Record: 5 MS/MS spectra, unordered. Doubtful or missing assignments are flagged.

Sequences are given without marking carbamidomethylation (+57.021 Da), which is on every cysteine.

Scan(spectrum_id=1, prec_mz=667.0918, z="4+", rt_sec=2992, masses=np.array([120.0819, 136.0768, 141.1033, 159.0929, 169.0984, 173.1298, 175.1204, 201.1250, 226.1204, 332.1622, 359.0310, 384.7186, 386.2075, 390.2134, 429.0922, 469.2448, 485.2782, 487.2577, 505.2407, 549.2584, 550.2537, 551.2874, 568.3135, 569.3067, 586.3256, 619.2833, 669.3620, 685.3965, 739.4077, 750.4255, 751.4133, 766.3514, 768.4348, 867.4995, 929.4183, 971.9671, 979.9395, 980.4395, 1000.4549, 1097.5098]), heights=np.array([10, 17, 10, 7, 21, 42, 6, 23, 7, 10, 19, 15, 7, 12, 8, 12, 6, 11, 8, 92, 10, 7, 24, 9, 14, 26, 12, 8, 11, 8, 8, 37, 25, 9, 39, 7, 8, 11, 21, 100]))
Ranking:
1. [+43.0058]-EAYLGGKVHSAVITVPAYFNDSQR [90%]
Fragment matches: 175.12 (y_1), 390.21 (y_3), 505.24 (y_4), 619.28 (y_5), 766.35 (y_6), 929.42 (y_7), 1000.45 (y_8), 1097.51 (y_9), 549.26 (y_9^2), 141.10 (internal-PA-CO), 169.10 (internal-PA), 173.13 (internal-TV-CO), 201.13 (internal-TV), 332.16 (internal-PAY), 120.08 (imm F), 136.08 (imm Y)

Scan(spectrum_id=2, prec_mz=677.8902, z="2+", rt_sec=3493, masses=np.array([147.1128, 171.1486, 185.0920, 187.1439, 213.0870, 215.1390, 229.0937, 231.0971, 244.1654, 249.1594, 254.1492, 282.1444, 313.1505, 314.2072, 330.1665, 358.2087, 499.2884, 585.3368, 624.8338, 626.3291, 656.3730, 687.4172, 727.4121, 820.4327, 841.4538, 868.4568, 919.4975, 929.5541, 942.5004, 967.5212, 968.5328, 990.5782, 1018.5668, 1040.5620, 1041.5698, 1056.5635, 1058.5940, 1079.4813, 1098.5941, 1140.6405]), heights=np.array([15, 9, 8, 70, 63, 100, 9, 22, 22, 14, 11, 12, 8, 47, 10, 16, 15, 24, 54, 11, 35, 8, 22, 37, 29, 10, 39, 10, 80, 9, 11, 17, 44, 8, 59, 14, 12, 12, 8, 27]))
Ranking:
1. TLVVTNAAGGLNPK [99%]
Fragment matches: 147.11 (y_1), 244.17 (y_2), 358.21 (y_3), 585.34 (y_6), 656.37 (y_7), 727.41 (y_8), 841.45 (y_9), 942.50 (y_10), 1041.57 (y_11), 1140.64 (y_12), 215.14 (b_2), 314.21 (b_3), 187.14 (a_2)

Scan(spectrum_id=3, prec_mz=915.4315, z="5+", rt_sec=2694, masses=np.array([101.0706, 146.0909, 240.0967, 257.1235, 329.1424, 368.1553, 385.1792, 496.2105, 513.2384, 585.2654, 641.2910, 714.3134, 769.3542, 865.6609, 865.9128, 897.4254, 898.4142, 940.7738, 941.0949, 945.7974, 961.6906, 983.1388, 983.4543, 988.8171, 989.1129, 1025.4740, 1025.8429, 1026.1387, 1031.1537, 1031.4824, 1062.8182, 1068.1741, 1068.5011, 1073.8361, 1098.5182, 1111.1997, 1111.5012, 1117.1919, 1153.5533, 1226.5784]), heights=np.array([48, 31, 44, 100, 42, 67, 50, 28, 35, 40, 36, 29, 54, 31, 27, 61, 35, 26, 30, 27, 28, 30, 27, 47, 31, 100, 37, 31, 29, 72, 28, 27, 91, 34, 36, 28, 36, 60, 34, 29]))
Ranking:
1. KAEQQQQQQQQQQQQHQHQQQQQQQQQQQQQ[+0.9840]QHLSR [10%]
2. KAEQQQQQQQQQQQQHQHQQQQQQQQQQ[+0.9840]QQQQHLSR [10%]
3. KAEQQQQQQQQQQQQHQHQQQQQQQQQQQ[+0.9840]QQQHLSR [10%]
4. KAEQQQQQQQQQQQQHQHQQQQQQQQQQQQQQ[+0.9840]HLSR [10%]
Fragment matches, taking the likeliest candidate: 1153.55 (y_9), 769.35 (y_12^2), 513.24 (y_12^3), 897.43 (y_14^2), 1025.47 (y_16^2), 988.82 (y_23^3), 1031.48 (y_24^3), 101.07 (imm Q)

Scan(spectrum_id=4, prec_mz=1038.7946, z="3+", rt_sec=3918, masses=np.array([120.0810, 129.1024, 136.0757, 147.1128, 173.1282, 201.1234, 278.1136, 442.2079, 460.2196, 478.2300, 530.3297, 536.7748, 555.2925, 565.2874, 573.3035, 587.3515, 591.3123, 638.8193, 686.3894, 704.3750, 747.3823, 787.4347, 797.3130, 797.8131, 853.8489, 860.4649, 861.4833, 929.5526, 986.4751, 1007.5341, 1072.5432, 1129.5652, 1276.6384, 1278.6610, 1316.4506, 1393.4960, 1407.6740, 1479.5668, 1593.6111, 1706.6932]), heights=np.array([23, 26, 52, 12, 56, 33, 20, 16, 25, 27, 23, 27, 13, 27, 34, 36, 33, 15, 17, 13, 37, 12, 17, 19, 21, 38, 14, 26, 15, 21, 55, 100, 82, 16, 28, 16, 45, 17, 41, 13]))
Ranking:
1. SLDQTDMHGDSEYNIMFGPDICGPGTKK with an M+1 precursor [90%]
Fragment matches: 147.11 (y_1), 530.33 (y_5), 587.35 (y_6), 747.38 (y_7), 860.46 (y_8), 1072.54 (y_10), 536.77 (y_10^2), 1129.57 (y_11), 565.29 (y_11^2), 1276.64 (y_12), 638.82 (y_12^2), 1407.67 (y_13), 201.12 (b_2), 1479.57 (b_13), 1593.61 (b_14), 797.31 (b_14^2), 1706.69 (b_15), 853.85 (b_15^2), 129.10 (y_1-H2O), 173.13 (a_2), 278.11 (internal-YN), 120.08 (imm F), 136.08 (imm Y), 797.81 (b_14^2+i)

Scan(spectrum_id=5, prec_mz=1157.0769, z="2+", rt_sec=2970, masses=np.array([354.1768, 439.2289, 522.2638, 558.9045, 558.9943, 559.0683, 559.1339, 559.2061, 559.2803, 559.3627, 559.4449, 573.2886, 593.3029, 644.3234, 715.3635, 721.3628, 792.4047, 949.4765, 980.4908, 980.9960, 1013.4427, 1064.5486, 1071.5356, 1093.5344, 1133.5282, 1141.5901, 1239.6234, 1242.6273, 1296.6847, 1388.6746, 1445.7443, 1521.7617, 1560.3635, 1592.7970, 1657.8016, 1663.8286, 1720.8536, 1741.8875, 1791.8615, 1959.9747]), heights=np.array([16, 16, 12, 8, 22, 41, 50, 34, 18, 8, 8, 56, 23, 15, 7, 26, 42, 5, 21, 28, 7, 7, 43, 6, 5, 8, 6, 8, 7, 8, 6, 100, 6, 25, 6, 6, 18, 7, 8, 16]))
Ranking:
1. AGGPAPAAGAAPAGGPAPSTAAAPAEEK [90%]
Fragment matches: 573.29 (y_5), 644.32 (y_6), 715.36 (y_7), 1071.54 (y_11), 1239.62 (y_13), 1521.76 (y_17), 1592.80 (y_18), 1663.83 (y_19), 1720.85 (y_20), 1791.86 (y_21), 1959.97 (y_23), 980.49 (y_23^2), 1064.55 (y_25^2), 354.18 (b_5), 522.26 (b_7), 593.30 (b_8), 721.36 (b_10), 792.40 (b_11), 1242.63 (b_17), 439.23 (internal-PAAGAA), 981.00 (y_23^2+i)

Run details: Species sampled: Homo sapiens. Ions fragmented via HCD.